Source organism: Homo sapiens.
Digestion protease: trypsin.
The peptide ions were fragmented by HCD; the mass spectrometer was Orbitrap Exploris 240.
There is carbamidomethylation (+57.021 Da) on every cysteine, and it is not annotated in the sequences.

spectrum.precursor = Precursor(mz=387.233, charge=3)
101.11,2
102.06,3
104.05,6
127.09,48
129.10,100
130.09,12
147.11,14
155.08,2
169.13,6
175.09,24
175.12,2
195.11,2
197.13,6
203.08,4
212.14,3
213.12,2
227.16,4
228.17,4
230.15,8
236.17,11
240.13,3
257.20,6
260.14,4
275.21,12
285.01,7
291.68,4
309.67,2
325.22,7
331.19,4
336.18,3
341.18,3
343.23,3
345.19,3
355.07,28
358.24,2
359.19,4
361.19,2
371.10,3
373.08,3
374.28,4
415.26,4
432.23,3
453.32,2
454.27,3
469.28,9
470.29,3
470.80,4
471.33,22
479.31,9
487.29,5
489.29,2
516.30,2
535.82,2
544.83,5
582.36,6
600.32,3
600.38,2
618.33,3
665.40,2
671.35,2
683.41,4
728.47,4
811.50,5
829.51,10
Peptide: AMKTKEPVKK
Probability: 99%
Mods: none
Formula: C51H94N14O14S
Monoisotopic mass: 1158.6795 Da
Protein: Heterogeneous nuclear ribonucleoprotein D0 (HNRNPD, Q14103)
Protein positions: 174-183
Neutral mass: 1158.677 Da
Residues the ladder does not order: K5-E6
Labelled peaks: imm K = 101.11, imm E = 102.06, imm M = 104.05, y1-H2O = 129.10, y1-NH3 = 130.09, y1 = 147.11, a2 = 175.09, b2 = 203.08, y4(2+) = 236.17, y2-H2O = 257.20, y2 = 275.21, y5-H2O(2+) = 291.68, PVK internal = 325.22, b6-H2O(2+) = 336.18, TKE-H2O internal = 341.18, b6(2+) = 345.19, KTK internal = 358.24, TKE internal = 359.19, MKT internal = 361.19, y3 = 374.28, y7(2+) = 415.26, b4 = 432.23, KEPV internal = 454.27, y8-NH3(2+) = 470.80, y4 = 471.33, y8(2+) = 479.31, KTKE internal = 487.29, MKTK internal = 489.29, y9-H2O(2+) = 535.82, y9(2+) = 544.83, y5-H2O = 582.36, b6-H2O = 671.35, y6 = 728.47, y7-H2O = 811.50, y7 = 829.51